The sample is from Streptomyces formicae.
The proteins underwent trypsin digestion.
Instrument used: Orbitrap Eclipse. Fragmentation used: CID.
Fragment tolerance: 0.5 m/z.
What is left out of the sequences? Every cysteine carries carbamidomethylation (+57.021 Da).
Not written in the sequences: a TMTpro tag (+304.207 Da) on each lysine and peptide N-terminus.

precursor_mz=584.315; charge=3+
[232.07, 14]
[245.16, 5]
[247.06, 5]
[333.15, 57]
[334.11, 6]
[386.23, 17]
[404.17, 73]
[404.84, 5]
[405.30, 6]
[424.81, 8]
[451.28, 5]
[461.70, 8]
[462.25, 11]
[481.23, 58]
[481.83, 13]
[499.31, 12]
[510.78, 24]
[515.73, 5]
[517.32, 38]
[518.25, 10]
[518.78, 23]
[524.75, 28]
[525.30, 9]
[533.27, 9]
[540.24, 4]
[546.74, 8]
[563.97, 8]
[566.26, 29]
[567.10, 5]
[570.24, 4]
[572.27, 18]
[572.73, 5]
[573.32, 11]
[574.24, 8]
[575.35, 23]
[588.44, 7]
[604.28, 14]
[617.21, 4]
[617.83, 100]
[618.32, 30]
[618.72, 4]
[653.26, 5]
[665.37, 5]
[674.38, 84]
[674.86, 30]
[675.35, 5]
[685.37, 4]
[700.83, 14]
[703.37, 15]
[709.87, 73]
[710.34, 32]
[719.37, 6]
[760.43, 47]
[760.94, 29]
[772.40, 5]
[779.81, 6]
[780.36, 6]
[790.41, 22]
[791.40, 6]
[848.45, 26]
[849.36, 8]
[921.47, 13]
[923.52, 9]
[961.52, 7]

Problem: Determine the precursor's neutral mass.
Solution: The neutral mass is 1749.923 Da, from (m/z − 1.00728) × 3.

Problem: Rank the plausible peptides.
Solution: WLDELSDALATGR
Reliability: confident, 99%

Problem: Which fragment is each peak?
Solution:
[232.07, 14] [y2]
[245.16, 5] [?]
[247.06, 5] [?]
[333.15, 57] [y3]
[334.11, 6] [?]
[386.23, 17] [y4-H2O]
[404.17, 73] [y4]
[404.84, 5] [?]
[405.30, 6] [?]
[424.81, 8] [?]
[451.28, 5] [?]
[461.70, 8] [?]
[462.25, 11] [?]
[481.23, 58] [b5 2+]
[481.83, 13] [?]
[499.31, 12] [y5-H2O]
[510.78, 24] [?]
[515.73, 5] [b6-H2O 2+]
[517.32, 38] [y5]
[518.25, 10] [y5 isotope]
[518.78, 23] [?]
[524.75, 28] [b6 2+]
[525.30, 9] [?]
[533.27, 9] [?]
[540.24, 4] [?]
[546.74, 8] [?]
[563.97, 8] [?]
[566.26, 29] [?]
[567.10, 5] [?]
[570.24, 4] [?]
[572.27, 18] [?]
[572.73, 5] [?]
[573.32, 11] [?]
[574.24, 8] [?]
[575.35, 23] [?]
[588.44, 7] [y6]
[604.28, 14] [b2]
[617.21, 4] [?]
[617.83, 100] [b8 2+]
[618.32, 30] [?]
[618.72, 4] [?]
[653.26, 5] [?]
[665.37, 5] [b9-H2O 2+]
[674.38, 84] [b9 2+]
[674.86, 30] [?]
[675.35, 5] [?]
[685.37, 4] [y7-H2O]
[700.83, 14] [b10-H2O 2+]
[703.37, 15] [y7]
[709.87, 73] [b10 2+]
[710.34, 32] [?]
[719.37, 6] [b3]
[760.43, 47] [b11 2+]
[760.94, 29] [?]
[772.40, 5] [y8-H2O]
[779.81, 6] [?]
[780.36, 6] [?]
[790.41, 22] [y8]
[791.40, 6] [y8 isotope]
[848.45, 26] [b4]
[849.36, 8] [b4 isotope]
[921.47, 13] [?]
[923.52, 9] [?]
[961.52, 7] [b5]

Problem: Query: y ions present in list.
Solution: y2, y3, y4, y5, y6, y7 and y8.

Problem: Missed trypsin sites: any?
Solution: Missed sites: 0.

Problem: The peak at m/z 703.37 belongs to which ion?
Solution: The identity of the m/z 703.37 peak is y7: the last 7 residues (DALATGR), charge 1+.

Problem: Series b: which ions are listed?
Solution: b2, b3, b4, b5, b6, b8, b9, b10 and b11.